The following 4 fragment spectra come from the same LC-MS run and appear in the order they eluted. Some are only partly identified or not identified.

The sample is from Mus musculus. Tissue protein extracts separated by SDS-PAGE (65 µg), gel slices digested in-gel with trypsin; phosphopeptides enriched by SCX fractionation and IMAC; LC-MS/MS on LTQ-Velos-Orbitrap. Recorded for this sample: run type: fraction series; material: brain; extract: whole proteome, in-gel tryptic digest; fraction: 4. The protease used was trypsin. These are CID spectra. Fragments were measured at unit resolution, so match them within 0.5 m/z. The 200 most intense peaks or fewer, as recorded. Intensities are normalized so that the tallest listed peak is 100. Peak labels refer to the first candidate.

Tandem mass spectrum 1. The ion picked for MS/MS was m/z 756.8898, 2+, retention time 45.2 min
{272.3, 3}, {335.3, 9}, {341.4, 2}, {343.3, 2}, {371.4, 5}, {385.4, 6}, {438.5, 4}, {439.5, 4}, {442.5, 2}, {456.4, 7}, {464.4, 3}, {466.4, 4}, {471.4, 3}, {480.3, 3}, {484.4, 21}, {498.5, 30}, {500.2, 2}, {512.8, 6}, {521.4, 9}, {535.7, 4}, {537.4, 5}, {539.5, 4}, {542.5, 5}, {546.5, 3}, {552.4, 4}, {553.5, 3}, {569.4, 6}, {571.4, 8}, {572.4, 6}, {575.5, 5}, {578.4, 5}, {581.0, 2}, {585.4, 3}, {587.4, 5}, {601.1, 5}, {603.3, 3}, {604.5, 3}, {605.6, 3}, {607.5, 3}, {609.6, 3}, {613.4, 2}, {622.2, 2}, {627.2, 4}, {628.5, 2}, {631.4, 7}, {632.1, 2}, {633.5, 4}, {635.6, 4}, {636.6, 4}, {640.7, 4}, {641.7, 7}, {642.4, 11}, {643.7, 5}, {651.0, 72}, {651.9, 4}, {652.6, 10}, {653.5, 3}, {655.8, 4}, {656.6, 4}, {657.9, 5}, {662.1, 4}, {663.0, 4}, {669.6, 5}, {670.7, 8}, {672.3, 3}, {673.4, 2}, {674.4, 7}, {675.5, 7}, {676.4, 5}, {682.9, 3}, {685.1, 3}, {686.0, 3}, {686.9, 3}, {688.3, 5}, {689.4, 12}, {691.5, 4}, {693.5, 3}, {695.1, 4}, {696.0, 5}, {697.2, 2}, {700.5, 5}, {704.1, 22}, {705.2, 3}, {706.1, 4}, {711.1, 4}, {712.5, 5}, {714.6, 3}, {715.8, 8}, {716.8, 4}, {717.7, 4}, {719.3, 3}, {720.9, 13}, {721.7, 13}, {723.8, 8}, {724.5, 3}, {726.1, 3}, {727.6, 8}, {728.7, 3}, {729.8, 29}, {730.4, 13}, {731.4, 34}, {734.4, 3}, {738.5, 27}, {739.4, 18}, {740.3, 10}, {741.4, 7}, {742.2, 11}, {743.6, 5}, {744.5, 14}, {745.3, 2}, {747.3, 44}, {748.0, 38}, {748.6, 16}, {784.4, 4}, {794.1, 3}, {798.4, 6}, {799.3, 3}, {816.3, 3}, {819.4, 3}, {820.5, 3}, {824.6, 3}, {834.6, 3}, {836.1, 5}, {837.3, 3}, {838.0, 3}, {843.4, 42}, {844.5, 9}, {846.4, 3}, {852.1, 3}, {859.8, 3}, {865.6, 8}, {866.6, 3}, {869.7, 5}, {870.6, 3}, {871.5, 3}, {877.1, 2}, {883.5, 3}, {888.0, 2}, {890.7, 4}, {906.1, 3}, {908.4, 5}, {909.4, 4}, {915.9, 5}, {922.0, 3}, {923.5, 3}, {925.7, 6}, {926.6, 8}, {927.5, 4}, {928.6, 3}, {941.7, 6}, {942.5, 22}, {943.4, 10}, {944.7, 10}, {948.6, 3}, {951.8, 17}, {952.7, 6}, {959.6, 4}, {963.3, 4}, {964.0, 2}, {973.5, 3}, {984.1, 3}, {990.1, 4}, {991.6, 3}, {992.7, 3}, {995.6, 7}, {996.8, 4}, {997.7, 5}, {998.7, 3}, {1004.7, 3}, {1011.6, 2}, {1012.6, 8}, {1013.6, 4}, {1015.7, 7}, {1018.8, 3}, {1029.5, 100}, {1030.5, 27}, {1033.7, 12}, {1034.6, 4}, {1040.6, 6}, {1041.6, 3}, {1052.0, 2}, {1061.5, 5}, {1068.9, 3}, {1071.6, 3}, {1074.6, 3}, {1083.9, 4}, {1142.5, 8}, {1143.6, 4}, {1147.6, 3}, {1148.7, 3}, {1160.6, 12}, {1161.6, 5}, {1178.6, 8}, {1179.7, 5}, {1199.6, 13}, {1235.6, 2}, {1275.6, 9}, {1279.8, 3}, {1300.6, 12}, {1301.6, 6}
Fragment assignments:
* 335.3 = y3 +TSK
* 569.4 = y5 +AY
* 843.4 = y7 +NC(cam)
* 942.5 = y8 +V
* 1029.5 = y9 +S
* 1199.6 = y11 +GI
* 1300.6 = y12 +T
* 651.0 = y12++
* 484.4 = b5
* 571.4 = b6 +S
* 1178.6 = b11
* 1279.8 = b12 +T
* 652.6 = b7-H2O
* 926.6 = b9-H2O
* 1160.6 = b11-H2O
* 343.3 = a4
* 456.4 = a5
* 748.0 = p-H2O++
* 653.5 = b7-H2O isotope
* 844.5 = y7 isotope
* 943.4 = y8 isotope
* 1030.5 = y9 isotope
* 1179.7 = b11 isotope
* 1301.6 = y12 isotope
Suggested sequence: LVTGISVNC(cam)AYTSK
Posterior probability: 99%
Calculated monoisotopic mass: 1511.7654 Da; From protein: Plasma membrane calcium-transporting ATPase 1 (Atp2b1, G5E829)

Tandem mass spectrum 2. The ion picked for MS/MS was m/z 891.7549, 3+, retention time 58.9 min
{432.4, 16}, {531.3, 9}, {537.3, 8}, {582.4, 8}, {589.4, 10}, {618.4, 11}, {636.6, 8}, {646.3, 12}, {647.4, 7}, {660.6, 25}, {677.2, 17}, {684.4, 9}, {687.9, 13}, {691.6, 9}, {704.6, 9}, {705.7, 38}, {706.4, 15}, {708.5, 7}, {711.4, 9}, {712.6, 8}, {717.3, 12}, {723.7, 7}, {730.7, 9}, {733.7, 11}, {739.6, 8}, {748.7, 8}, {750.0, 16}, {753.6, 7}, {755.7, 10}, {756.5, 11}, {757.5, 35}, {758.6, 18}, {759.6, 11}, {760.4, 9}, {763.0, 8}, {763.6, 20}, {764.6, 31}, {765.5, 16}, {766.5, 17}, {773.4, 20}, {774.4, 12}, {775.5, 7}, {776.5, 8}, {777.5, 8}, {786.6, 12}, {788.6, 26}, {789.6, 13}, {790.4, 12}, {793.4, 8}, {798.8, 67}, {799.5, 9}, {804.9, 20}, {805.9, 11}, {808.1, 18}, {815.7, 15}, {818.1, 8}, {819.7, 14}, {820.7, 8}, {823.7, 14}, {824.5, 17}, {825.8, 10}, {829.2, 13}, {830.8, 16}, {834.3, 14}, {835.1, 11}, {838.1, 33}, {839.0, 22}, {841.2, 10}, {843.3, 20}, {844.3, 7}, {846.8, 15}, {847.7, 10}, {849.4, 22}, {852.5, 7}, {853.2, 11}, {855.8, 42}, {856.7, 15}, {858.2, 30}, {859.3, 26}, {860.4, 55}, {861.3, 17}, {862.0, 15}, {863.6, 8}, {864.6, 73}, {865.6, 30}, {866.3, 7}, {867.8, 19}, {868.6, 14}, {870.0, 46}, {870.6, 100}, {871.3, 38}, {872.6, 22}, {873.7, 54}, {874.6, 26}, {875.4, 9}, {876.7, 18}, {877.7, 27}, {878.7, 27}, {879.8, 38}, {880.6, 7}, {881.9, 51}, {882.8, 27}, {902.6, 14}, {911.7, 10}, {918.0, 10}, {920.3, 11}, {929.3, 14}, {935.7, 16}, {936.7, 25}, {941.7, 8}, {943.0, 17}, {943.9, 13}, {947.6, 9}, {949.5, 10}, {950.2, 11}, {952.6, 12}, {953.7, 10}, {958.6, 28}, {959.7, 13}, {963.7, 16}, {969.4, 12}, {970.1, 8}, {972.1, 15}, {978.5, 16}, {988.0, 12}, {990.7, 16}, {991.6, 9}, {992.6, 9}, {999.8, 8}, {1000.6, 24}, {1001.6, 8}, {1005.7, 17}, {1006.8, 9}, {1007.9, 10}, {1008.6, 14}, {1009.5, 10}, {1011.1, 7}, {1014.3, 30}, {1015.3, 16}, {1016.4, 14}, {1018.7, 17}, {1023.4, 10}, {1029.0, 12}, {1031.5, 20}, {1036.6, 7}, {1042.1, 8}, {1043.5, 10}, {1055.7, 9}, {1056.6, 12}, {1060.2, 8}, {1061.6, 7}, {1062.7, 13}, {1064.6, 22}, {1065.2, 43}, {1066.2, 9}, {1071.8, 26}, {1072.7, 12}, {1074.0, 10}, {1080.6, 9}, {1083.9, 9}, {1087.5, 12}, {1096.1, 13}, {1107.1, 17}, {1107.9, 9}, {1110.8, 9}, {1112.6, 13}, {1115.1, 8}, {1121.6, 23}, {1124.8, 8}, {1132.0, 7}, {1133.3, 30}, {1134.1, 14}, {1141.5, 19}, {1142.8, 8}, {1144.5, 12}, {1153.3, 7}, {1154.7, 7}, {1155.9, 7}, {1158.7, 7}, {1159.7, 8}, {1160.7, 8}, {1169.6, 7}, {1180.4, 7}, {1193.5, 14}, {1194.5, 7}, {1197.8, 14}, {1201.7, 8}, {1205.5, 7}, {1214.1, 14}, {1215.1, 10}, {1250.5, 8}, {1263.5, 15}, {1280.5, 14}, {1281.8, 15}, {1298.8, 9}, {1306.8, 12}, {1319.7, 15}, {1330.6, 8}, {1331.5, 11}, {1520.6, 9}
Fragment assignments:
* 589.4 = y5
* 717.3 = y7 +AG
* 1159.7 = y11
* 1319.7 = y12 +C(cam)
* 660.6 = y12++
* 863.6 = y15++ +C(cam)FV
* 963.7 = y17++ +SL
* 1064.6 = y19++ +TT
* 1133.3 = y20++ +H
* 834.3 = b7
* 757.5 = b12++
* 943.0 = b15++ +SHF
* 978.5 = b16++ +A
* 1214.1 = b21++
* 860.4 = b14-H2O++
* 646.3 = y6 or b5
* 1263.5 = b22++ or y22++
* 1160.7 = y11 isotope
Suggested sequence: M(ox)LFHTTSLC(cam)FVC(cam)SHFAAGQSQVK with an M+1 precursor
Posterior probability: 99%
Calculated monoisotopic mass: 2671.2345 Da; From protein: Synaptojanin-1 (Synj1, Q8CHC4)

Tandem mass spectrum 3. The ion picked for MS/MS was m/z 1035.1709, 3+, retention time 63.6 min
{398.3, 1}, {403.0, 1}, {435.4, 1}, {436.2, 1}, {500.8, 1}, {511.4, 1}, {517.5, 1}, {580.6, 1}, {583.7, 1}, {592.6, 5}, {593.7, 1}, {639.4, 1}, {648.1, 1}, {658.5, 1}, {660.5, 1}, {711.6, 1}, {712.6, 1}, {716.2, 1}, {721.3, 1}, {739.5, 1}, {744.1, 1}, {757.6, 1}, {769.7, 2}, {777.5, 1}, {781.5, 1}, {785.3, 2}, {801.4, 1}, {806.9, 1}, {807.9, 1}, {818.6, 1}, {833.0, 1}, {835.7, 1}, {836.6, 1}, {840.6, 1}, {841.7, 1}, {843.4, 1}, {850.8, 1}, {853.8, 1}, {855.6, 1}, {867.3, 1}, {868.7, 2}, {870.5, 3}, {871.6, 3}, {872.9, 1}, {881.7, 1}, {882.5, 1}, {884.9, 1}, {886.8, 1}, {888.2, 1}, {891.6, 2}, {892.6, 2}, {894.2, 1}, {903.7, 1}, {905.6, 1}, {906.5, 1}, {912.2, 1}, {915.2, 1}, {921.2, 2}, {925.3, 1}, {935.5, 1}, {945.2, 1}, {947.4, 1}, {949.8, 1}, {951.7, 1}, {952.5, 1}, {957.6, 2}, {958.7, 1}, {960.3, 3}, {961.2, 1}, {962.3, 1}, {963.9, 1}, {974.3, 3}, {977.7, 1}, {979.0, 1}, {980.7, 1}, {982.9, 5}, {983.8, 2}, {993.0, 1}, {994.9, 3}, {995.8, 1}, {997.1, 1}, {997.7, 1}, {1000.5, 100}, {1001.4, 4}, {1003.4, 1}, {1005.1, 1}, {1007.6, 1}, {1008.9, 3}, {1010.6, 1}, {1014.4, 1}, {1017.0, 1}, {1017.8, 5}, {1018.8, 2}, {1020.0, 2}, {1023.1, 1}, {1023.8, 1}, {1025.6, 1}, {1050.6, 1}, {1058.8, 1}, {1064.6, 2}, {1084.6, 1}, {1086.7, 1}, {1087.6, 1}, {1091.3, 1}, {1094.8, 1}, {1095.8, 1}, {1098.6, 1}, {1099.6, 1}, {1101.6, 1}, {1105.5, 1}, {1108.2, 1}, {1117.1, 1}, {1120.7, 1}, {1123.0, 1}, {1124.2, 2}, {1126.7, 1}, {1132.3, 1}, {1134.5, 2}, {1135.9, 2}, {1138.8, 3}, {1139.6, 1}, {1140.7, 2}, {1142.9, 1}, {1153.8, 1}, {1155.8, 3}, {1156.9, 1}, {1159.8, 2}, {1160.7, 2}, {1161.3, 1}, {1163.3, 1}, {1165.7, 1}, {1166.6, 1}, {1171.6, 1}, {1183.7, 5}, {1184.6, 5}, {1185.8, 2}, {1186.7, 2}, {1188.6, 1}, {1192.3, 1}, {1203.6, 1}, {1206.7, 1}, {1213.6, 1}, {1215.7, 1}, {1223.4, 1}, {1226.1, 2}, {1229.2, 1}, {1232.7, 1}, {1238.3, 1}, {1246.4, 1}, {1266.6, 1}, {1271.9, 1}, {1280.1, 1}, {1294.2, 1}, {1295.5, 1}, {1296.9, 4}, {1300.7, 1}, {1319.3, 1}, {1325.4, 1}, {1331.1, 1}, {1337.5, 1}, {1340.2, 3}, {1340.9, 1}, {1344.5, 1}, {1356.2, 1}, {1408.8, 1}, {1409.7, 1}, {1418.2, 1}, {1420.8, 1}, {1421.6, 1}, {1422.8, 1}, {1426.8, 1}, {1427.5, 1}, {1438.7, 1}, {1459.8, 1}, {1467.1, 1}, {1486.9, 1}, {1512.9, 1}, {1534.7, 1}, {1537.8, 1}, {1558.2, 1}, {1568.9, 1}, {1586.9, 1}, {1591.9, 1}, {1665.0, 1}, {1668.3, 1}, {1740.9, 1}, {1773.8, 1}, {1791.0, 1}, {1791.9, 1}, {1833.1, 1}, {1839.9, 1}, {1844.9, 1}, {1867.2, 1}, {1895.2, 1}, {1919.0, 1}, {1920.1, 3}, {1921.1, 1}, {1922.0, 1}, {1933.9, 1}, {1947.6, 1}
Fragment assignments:
* 870.5 = y7
* 957.6 = y8 +S
* 1183.7 = y10 +PE
* 592.6 = y10++
* 982.9 = y17++
* 1296.9 = y24++
* 1340.2 = y25++ +S
* 1138.8 = b11
* 1920.1 = b18
* 974.3 = y17-H2O++
* 1017.8 = y18-H2O++
* 958.7 = y8 isotope
* 1139.6 = b11 isotope
* 1921.1 = b18 isotope
Suggested sequence: YIFSPGGLSESPGQLEQQ(deam)PESPLNENQR with an M+1 precursor
Posterior probability: 45%
Other contenders: YIFSPGGLSESPGQLEQ(deam)QPESPLNENQR with an M+1 precursor - 20%; YIFSPGGLSESPGQ(deam)LEQQPESPLNENQR with an M+1 precursor - 10%

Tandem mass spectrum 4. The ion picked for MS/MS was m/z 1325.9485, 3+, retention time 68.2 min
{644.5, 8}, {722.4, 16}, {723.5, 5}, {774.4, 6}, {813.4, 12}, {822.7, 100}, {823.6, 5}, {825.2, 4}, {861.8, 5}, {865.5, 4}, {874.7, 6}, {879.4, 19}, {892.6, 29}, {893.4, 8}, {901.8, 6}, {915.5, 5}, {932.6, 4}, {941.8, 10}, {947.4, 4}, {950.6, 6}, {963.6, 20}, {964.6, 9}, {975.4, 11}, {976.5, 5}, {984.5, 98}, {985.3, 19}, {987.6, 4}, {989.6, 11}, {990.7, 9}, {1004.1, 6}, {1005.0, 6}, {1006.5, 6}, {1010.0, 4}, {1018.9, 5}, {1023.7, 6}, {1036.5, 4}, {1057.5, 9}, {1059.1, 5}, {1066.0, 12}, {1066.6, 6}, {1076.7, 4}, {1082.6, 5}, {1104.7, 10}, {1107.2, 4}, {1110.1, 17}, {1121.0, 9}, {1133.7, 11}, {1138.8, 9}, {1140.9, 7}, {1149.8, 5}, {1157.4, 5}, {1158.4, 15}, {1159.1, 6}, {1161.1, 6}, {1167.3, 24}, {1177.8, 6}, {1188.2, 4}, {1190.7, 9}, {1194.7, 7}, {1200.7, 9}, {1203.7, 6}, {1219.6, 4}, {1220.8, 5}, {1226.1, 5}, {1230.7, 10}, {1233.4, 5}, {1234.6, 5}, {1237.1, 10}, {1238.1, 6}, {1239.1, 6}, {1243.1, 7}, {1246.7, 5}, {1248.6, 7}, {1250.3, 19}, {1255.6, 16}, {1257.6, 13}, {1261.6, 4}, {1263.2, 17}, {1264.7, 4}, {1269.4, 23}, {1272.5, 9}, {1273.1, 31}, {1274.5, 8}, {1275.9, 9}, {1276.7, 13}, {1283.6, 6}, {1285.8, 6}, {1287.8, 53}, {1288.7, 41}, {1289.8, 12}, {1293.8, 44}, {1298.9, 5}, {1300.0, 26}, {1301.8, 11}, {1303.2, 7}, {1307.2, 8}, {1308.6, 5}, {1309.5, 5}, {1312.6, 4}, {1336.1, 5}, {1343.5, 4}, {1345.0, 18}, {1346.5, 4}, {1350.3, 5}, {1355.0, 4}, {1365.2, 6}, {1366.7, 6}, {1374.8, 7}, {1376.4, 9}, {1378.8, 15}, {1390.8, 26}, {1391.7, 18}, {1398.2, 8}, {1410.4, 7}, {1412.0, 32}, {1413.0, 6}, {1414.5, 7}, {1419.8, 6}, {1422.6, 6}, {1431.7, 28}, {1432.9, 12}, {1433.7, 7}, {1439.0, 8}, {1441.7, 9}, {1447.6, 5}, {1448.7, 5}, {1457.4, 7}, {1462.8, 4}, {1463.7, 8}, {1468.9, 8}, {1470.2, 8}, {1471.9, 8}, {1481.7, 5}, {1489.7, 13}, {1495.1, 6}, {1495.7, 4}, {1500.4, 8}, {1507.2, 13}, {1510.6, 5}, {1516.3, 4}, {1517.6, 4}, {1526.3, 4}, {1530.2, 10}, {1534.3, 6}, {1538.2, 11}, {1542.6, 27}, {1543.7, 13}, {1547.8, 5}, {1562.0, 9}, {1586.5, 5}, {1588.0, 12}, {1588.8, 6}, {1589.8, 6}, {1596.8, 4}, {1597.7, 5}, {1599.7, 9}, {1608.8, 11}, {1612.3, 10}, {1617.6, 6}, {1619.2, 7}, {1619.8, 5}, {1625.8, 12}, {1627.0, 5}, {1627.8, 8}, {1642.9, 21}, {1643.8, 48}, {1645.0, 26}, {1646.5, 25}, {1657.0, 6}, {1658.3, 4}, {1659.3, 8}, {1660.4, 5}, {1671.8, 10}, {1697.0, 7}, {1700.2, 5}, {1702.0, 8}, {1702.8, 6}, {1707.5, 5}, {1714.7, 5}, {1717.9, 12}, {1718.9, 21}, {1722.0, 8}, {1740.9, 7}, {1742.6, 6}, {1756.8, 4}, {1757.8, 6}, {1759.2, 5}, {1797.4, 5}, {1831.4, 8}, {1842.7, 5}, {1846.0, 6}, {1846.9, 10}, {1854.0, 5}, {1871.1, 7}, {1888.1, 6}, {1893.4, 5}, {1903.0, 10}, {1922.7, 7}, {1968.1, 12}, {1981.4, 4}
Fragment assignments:
* 722.4 = y6
* 892.6 = y8 +GI
* 963.6 = y9 +A
* 1076.7 = y10 +I
* 1133.7 = y11 +G
* 1190.7 = y12 +G
* 1287.8 = y13 +P
* 1374.8 = y14 +S
* 1431.7 = y15 +G
* 1643.8 = y17 +PN(deam)
* 822.7 = y17++
* 1757.8 = y18 +N
* 1871.1 = y19 +L
* 1968.1 = y20 +P
* 984.5 = y20++
* 1066.0 = y21++ +Y
* 1194.7 = y23++ +EQ
* 1293.8 = y25++ +PT
* 989.6 = b9
* 1104.7 = b10 +D
* 1219.6 = b11 +D
* 1276.7 = b12 +G
* 1390.8 = b13 +N
* 1717.9 = b16 +PTE
* 1846.0 = b17 +Q
* 1110.1 = b20++ +YPL
* 1167.3 = b21++ +N
* 1273.1 = b23++ +PN(deam)
* 1301.8 = b24++ +G
* 1507.2 = b29++
* 723.5 = y6 isotope
* 893.4 = y8 isotope
* 964.6 = y9 isotope
* 990.7 = b9 isotope
* 1288.7 = y13 isotope
* 1391.7 = b13 isotope
* 1432.9 = y15 isotope
Suggested sequence: GLVPLHWADDDGNPTEQYPLNPN(deam)GSPGGIAGIC(cam)SQDGR
Posterior probability: 95%
Calculated monoisotopic mass: 3974.8130 Da; From protein: Phosphoribosylformylglycinamidine synthase (Pfas, Q5SUR0)